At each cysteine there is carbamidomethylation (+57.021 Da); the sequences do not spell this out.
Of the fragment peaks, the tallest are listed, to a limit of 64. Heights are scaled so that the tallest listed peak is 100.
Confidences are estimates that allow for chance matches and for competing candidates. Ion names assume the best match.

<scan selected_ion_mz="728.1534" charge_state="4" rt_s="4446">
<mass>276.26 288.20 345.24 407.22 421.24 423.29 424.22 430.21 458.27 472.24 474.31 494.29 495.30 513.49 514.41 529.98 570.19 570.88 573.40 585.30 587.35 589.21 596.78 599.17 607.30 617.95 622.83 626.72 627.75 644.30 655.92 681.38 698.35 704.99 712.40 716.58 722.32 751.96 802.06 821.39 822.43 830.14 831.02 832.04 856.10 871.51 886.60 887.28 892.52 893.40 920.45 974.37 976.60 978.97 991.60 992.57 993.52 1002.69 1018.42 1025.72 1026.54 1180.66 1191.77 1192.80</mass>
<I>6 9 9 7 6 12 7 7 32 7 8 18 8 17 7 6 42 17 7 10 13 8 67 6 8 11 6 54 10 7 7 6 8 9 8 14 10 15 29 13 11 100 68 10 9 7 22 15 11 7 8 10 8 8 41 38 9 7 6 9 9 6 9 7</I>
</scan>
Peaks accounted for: 345.24 (y3), 458.27 (y4), 529.98 (y9^2), 573.40 (y10^2), 751.96 (y13^2), 830.14 (y15^2), 886.60 (y16^2), 421.24 (b7^2), 1025.72 (b9), 513.49 (b9^2), 570.19 (b10^2), 626.72 (b11^2), 856.10 (b23^3)
Possible identities: {"NKELQDIIAILGVDELSEEDKVIVAR": "fairly confident"}
Mods: none; Chemical formula: C127H217N33O44; Monoisotopic mass: 2908.5757 Da; Mass error: +3.0 ppm; Share of listed intensity explained: 33%; Bonds covered: 9 of 25; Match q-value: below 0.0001; Source protein: ATP synthase subunit beta (atpD, U1F213); Species: Cutibacterium granulosum; Precursor neutral mass: 2908.584 Da

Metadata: The sample analysed here came from Cutibacterium granulosum DSM 20700. Protease for the digest: trypsin. Note that the data were acquired on Orbitrap Fusion Lumos with CID fragmentation. Low-resolution MS/MS; allow 0.5 m/z on fragment masses.